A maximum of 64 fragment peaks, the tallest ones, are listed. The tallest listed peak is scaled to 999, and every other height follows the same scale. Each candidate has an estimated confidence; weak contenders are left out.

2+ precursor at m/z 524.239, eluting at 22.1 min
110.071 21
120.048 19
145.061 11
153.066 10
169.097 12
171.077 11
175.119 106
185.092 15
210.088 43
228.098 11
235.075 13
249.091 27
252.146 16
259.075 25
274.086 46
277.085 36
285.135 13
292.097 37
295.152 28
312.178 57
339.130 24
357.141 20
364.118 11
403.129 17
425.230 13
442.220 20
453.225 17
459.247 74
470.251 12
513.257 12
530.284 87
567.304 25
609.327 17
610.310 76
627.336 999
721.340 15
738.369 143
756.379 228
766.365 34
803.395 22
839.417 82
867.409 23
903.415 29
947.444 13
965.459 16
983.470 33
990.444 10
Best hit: GSM(ox)EPAFHR (confidence 99%)
Mods: oxidation on M3
Formula: C44H66N14O14S
Monoisotopic mass: 1046.4604 Da
Intensity explained: 86%
Bonds covered: 8 of 8
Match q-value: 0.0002
Fragment ions: y(5) at 627.336 | y(6) at 756.379 | y(6)-H2O at 738.369 | y(1) at 175.119 | y(4) at 530.284 | y(7)-CH4SO at 839.417 | y(5)-NH3 at 610.310 | y(3) at 459.247 | y(2) at 312.178 | b(3)-H2O at 274.086 | b(3) at 292.097 | int. M(ox)E at 277.085 | y(7) at 903.415 | y(2)-NH3 at 295.152 | int. M(ox)E-CO at 249.091 | int. M(ox)E-H2O at 259.075 | Imm-H at 110.071 | b(4)-CH4SO at 357.141 | y(3)-NH3 at 442.220 | b(4)-H2O at 403.129 | int. PAFH at 453.225 | int. SM(ox) at 235.075 | int. FH at 285.135 | y(4)-NH3 at 513.257 | int. PA at 169.097 | b(3)-CH4SO at 228.098 | b(2) at 145.061 | int. SM(ox)E at 364.118 | y(8) at 990.444

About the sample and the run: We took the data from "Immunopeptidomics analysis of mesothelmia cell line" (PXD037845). Species: Homo sapiens. The peptides were not produced by a protease digestion step. The experiment used Orbitrap Fusion as its mass spectrometer.